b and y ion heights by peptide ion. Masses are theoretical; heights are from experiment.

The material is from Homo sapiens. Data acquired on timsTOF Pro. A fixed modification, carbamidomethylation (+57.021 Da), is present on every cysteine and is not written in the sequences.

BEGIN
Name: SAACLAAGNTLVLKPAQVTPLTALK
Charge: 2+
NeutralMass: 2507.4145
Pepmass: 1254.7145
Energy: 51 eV
390.144: 999 [b4+]
1478.930: 836 [y14+]
645.302: 815 [b7+]
842.535: 782 [y8+]
642.419: 640 [y6+]
574.265: 532 [b6+]
432.282: 521 [y4+]
743.466: 521 [y7+]
503.228: 500 [b5+]
702.324: 500 [b8+]
816.367: 467 [b9+]
1030.499: 467 [b11+]
1242.651: 467 [b13+]
1129.567: 434 [b12+]
970.593: 358 [y9+]
917.415: 293 [b10+]
1379.862: 293 [y13+]
1138.683: 271 [y11+]
1266.778: 239 [y12+]
END

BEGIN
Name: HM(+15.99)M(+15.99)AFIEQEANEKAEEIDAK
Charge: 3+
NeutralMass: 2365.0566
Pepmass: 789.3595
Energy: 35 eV
704.346: 999 [y6+]
932.452: 956 [y16++]
218.150: 774 [y2+]
285.102: 687 [b2+]
432.137: 687 [b3+]
446.261: 655 [y4+]
609.304: 655 [y11++]
763.327: 644 [b6+]
503.174: 526 [b4+]
575.304: 494 [y5+]
737.855: 494 [y13++]
802.376: 483 [y14++]
1110.483: 462 [b19++]
333.177: 440 [y3+]
892.369: 440 [b7+]
903.478: 408 [y8+]
831.866: 387 [b14++]
1220.507: 365 [b10+]
650.242: 290 [b5+]
1020.428: 279 [b8+]
775.383: 269 [y7+]
510.717: 258 [b8++]
1074.964: 258 [b18++]
796.348: 247 [b13++]
1115.006: 247 [y19++]
1146.564: 247 [y10+]
960.909: 118 [b16++]
1032.521: 107 [y9+]
END

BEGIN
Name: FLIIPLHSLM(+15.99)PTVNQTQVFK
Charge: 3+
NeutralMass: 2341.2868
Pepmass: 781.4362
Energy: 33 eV
261.160: 999 [b2+]
581.317: 898 [y10++]
374.244: 770 [b3+]
261.158: 694 [y4++]
654.834: 635 [y11++]
928.490: 576 [y16++]
461.281: 567 [b8++]
294.181: 559 [y2+]
963.526: 525 [y8+]
690.391: 517 [b12++]
823.422: 483 [y14++]
1041.574: 474 [y18++]
750.414: 466 [y6+]
622.356: 457 [y5+]
521.308: 449 [y4+]
985.032: 423 [y17++]
1034.640: 415 [b9+]
1098.598: 406 [b19++]
1098.116: 364 [y19++]
864.457: 330 [y7+]
591.341: 279 [b10++]
1161.626: 262 [y10+]
1181.675: 237 [b10+]
487.328: 195 [b4+]
393.250: 85 [y3+]
END

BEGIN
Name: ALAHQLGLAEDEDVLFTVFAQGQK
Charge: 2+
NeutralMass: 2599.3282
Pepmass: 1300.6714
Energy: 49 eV
531.289: 999 [y5+]
521.283: 975 [b5+]
678.357: 963 [y6+]
460.251: 746 [y4+]
634.367: 722 [b6+]
777.425: 650 [y7+]
332.193: 470 [y3+]
1248.622: 470 [b12+]
804.473: 361 [b8+]
691.389: 265 [b7+]
1025.542: 120 [y9+]
END

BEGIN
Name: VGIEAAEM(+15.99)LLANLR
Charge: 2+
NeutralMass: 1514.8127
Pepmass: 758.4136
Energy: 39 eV
473.283: 999 [y4+]
586.367: 720 [y5+]
541.298: 647 [b6+]
975.529: 615 [y8+]
1046.566: 546 [y9+]
402.246: 473 [y3+]
699.451: 445 [y6+]
1117.603: 433 [y10+]
846.487: 340 [y7+]
288.203: 324 [y2+]
1246.646: 303 [y11+]
270.181: 299 [b3+]
399.224: 271 [b4+]
470.261: 267 [b5+]
670.341: 243 [b7+]
817.376: 178 [b8+]
1043.544: 174 [b10+]
930.460: 170 [b9+]
1114.581: 142 [b11+]
1228.624: 40 [b12+]
END